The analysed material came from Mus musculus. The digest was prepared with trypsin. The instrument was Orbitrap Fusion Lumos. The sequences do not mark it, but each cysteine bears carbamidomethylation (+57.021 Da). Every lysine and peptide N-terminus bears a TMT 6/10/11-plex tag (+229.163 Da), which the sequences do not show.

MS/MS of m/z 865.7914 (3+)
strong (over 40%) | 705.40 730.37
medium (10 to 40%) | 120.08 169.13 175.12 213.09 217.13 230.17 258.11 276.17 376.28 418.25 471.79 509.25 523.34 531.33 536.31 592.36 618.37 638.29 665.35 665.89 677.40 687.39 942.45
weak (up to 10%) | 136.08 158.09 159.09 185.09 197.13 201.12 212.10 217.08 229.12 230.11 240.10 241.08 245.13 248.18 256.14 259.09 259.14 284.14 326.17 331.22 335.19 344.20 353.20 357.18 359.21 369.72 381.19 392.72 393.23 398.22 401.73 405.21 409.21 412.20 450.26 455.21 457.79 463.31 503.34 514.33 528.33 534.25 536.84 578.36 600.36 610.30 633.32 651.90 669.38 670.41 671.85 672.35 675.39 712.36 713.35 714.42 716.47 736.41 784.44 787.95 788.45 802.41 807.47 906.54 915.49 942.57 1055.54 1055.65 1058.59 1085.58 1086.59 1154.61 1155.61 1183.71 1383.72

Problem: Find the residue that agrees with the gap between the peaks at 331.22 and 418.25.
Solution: That is a gap of 87.03, so it matches serine (S) (residue mass 87.03).

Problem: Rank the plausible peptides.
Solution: TSLSSPPWQEVVLPDPVEETR, 0.99

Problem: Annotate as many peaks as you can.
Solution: 158.09: y1-NH3; 159.09: imm. W; 169.13: int. PV-CO; 175.12: y1; 185.09: int. SP; 197.13: int. PV; 201.12: int. SL; 213.09: int. PD; 229.12: int. EV; 230.11: int. QE-CO; 230.17: whole tag; 240.10: int. QE-H2O; 241.08: int. EE-H2O; 256.14: int. PW-CO; 258.11: int. QE; 259.09: int. EE; 259.14: y2-NH3; 276.17: y2; 284.14: int. PW; 326.17: int. LPD; 331.22: b1; 357.18: y6-NH3^2; 381.19: int. PPW; 405.21: y3; 409.21: int. PDPV; 412.20: int. PWQ; 418.25: b2; 455.21: int. PVEE; 503.34: a3; 509.25: int. PPWQ; 531.33: b3; 534.25: y4; 600.36: b4-H2O; 618.37: b4; 633.32: y5; 638.29: int. PPWQE; 677.40: a5; 687.39: b5-H2O; 705.40: b5; 712.36: y6-H2O; 713.35: y6-NH3; 730.37: y6; 784.44: b6-H2O; 942.45: y8; 1055.54: y9; 1085.58: b8; 1086.59: b8+i; 1154.61: y10; 1155.61: y10+i

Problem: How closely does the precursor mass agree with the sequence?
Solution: Referenced to the computed m/z of 865.7883, the error is +3.6 ppm.

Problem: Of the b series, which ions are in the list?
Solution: b1, b2, b3, b4, b5 and b8.

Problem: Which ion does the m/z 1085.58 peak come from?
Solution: m/z 1085.58 is assigned as b8, that is, the first 8 residues (TSLSSPPW), charge 1+.